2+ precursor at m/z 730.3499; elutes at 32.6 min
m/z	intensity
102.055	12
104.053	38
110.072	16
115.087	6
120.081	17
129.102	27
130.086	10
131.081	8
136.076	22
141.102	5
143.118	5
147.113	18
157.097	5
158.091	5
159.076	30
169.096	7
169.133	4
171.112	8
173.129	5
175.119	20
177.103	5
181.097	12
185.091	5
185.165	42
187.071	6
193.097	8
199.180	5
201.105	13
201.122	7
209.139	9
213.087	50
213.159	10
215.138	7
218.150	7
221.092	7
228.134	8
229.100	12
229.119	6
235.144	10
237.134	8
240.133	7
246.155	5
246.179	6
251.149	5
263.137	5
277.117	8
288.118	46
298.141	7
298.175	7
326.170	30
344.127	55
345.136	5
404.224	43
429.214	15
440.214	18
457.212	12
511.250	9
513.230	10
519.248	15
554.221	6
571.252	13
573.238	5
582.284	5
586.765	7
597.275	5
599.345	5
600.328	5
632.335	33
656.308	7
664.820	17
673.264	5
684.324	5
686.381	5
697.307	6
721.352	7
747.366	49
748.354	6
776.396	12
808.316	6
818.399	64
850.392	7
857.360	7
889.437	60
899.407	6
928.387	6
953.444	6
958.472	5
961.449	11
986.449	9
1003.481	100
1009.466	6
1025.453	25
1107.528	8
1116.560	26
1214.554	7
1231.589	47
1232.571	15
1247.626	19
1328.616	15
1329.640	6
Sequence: MPDLNAADIDSAAR
Assignment confidence: 0.99
Calculated mass: 1458.6773 Da; Error: +5.4 ppm; Intensity explained: 57%; Backbone bonds with an ion: 12 of 13; Species: Pseudoramibacter alactolyticus; Neutral mass: 1458.685 Da; Stretches of unproven order: S11-A12
Interpreted peaks:
ion	m/z
y10	1003.481
y8	818.399
y9	889.437
b3	344.127
int. PD	213.087
y7	747.366
y12	1231.589
y4	404.224
Imm-M	104.053
y6	632.335
int. PDL	326.170
int. SA	159.076
y11	1116.560
y1	175.119
int. PDLN	440.214
y13++	664.820
a4	429.214
y5	519.248
b5	571.252
a2	201.105
b2	229.100
b4	457.212
int. PDLNA	511.250
y10-NH3	986.449
int. LN	228.134
int. SA-CO	131.081
y13-NH3++	656.308
int. DL-CO	201.122
int. DL	229.119
b5-NH3	554.221
int. AD	187.071
y1-NH3	158.091
int. PD-CO	185.091
y2	246.155
int. PDLNAA	582.284

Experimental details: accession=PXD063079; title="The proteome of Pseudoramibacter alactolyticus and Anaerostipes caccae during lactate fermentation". The study's record names Anaerostipes caccae and Pseudoramibacter alactolyticus. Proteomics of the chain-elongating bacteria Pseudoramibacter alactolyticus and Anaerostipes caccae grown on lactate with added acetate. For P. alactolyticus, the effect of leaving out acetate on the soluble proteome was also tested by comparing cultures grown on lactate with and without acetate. Proteins were digested with trypsin. Fragmentation was carried out by HCD, with Q Exactive as the instrument.